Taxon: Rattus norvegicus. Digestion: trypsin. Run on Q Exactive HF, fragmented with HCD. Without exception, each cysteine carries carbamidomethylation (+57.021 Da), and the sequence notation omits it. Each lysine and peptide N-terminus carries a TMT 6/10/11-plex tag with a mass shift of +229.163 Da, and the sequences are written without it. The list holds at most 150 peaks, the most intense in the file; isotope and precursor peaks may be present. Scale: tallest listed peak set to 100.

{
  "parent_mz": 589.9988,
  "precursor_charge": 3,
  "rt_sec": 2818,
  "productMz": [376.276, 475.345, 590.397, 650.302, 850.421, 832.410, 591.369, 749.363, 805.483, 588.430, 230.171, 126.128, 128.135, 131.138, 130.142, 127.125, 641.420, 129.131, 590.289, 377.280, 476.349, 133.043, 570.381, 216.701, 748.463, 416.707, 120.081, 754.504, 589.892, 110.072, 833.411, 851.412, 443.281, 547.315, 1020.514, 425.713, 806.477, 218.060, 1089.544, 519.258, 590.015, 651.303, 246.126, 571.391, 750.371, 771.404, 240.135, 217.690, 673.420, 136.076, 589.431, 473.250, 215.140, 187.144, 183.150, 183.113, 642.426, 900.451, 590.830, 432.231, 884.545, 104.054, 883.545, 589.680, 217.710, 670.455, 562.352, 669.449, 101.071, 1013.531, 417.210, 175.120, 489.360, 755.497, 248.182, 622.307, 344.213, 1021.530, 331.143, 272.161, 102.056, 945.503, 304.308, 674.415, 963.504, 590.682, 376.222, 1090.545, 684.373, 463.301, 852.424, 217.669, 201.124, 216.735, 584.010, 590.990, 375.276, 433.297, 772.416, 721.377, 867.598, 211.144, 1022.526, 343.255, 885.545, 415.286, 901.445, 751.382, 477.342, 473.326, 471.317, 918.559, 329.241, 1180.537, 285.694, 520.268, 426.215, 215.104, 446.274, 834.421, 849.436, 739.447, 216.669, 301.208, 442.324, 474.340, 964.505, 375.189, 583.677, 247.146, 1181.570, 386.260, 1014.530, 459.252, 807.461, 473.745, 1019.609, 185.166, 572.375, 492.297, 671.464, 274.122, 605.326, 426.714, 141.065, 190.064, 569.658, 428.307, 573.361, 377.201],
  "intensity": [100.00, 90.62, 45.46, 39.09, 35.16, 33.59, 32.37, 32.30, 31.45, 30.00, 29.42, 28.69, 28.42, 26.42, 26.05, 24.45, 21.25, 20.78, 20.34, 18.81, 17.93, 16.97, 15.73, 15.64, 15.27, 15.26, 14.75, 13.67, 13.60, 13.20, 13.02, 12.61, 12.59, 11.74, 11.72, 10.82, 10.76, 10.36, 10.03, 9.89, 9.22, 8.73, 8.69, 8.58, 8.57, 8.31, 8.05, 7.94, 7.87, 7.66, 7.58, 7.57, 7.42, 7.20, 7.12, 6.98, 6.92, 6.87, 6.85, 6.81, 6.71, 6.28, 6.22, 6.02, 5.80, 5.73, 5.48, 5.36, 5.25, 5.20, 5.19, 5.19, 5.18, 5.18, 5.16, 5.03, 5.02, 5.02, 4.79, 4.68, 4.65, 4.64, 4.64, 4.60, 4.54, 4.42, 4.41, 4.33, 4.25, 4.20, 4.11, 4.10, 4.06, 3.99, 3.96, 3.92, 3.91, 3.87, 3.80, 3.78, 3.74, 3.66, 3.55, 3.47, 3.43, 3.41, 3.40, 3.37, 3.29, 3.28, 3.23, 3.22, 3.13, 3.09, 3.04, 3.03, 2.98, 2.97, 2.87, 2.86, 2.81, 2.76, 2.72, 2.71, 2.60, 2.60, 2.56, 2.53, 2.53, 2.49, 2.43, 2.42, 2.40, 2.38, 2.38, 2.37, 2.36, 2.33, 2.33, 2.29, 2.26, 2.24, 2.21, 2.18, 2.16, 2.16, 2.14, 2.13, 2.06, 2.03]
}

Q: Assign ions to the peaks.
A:
376.276: y1 +K
475.345: y2 +V
748.463: y4 +CL
805.483: y5 +G
918.559: y6 +L
1019.609: y7 +T
432.231: b2 +SN(deam)
519.258: b3 +S
650.302: b4 +M
749.363: b5 +V
850.421: b6 +T
963.504: b7 +L
1020.514: b8 +G
1180.537: b9 +C
832.410: b6-H2O
945.503: b7-H2O
622.307: a4
721.377: a5
183.113: internal VT-H2O
187.144: internal TL-CO
190.064: internal GC-CO
201.124: internal VT
215.140: internal TL
218.060: internal GC
246.126: internal CL-CO
272.161: internal TLG
274.122: internal CL
331.143: internal LGC
104.054: M immonium
133.043: C(cam) immonium
230.171: intact tag
126.128: reporter ion
127.125: reporter ion
128.135: reporter ion
129.131: reporter ion
130.142: reporter ion
131.138: reporter ion
377.280: y1 isotope
476.349: y2 isotope
651.303: b4 isotope
750.371: b5 isotope
833.411: b6-H2O isotope
834.421: b6-H2O 2nd isotope
964.505: b7 isotope

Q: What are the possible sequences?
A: SN(deam)SMVTLGCLVK
Reliability: 0.98

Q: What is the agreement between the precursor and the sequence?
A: The error is +3.9 ppm, given a calculated m/z of 589.9965.

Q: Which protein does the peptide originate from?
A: Ig gamma-2A chain C region (Igg-2a, P20760), residues 19 to 30; number of other genes with the same peptide: 4.

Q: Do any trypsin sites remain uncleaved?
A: Missed cleavages: none.